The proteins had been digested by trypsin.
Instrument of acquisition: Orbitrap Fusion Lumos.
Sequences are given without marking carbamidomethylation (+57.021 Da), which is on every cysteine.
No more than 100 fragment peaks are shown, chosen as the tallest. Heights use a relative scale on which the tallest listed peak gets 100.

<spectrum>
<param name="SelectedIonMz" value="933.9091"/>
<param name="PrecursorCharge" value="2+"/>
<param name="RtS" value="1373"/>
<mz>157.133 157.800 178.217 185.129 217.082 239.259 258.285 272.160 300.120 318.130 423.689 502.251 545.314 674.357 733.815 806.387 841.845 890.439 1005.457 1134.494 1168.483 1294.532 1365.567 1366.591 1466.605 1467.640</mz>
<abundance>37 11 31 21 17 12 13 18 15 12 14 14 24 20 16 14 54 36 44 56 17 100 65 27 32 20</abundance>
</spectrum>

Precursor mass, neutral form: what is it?
The value is 1865.804 Da, the product of (m/z − 1.00728) and 2.

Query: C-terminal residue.
The residue is arginine (R).

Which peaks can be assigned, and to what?
a2 (157.133), b2 (185.129), internal-SE (217.082), b3 (272.160), internal-SET-H2O (300.120), internal-SET (318.130), b5 (502.251), y4 (545.314), y5 (674.357), y12++ (733.815), y14++ (841.845), y7 (890.439), y8 (1005.457), y9 (1134.494), y10 (1294.532), y11 (1365.567), y12 (1466.605)

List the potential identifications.
ALSETACEDSEENKQR
Estimated confidence: secure